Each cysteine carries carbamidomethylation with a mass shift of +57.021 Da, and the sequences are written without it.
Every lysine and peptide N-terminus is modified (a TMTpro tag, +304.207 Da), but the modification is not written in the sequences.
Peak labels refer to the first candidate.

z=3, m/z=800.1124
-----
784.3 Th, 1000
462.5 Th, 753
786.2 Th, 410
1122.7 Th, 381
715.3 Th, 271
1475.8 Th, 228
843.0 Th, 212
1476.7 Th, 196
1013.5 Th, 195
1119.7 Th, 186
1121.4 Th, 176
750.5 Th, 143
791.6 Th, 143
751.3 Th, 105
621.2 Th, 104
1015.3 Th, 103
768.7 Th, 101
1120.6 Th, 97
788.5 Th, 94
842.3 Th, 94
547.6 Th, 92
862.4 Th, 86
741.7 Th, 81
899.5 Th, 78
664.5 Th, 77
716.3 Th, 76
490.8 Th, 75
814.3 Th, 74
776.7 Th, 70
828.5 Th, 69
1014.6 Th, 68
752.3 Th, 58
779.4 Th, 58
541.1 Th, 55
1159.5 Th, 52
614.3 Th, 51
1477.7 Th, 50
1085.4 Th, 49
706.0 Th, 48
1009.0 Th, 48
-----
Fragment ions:
m/z 715.3: y6
m/z 828.5: y7
m/z 899.5: y8
m/z 1475.8: y14
m/z 462.5: b3^2+
m/z 490.8: b4^2+
m/z 547.6: b5^2+
m/z 621.2: b6^2+
m/z 664.5: b7^2+
m/z 750.5: b9^2+
m/z 786.2: b10^2+
m/z 791.6: b2-17
m/z 706.0: b8-18^2+
m/z 741.7: b9-18^2+
m/z 716.3: y6 isotope
m/z 1476.7: y14 isotope
Candidate sequences:
  KAN(deam)GIFSTAALPENAER, 0.98
Calculated monoisotopic mass: 2397.3149 Da
Precursor mass error: +0.2 ppm
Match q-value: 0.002
Neutral mass: 2397.315 Da
Residues the ladder does not order: K1-N3, T8-A9, P12-R17

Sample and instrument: The origin of the sample is Homo sapiens. Sample details: material: cultured cells; health: pancreatic ductal adenocarcinoma (KRAS mutant); extract: total peptides (global proteome); multiplexed conditions: SCH772984 1 uM vs vehicle (DMSO), 1 h and 24 h; fraction: 8. Proteolysis: trypsin. The instrument was Orbitrap Fusion Lumos, and the fragmentation method was CID. Fragment tolerance: 0.5 m/z.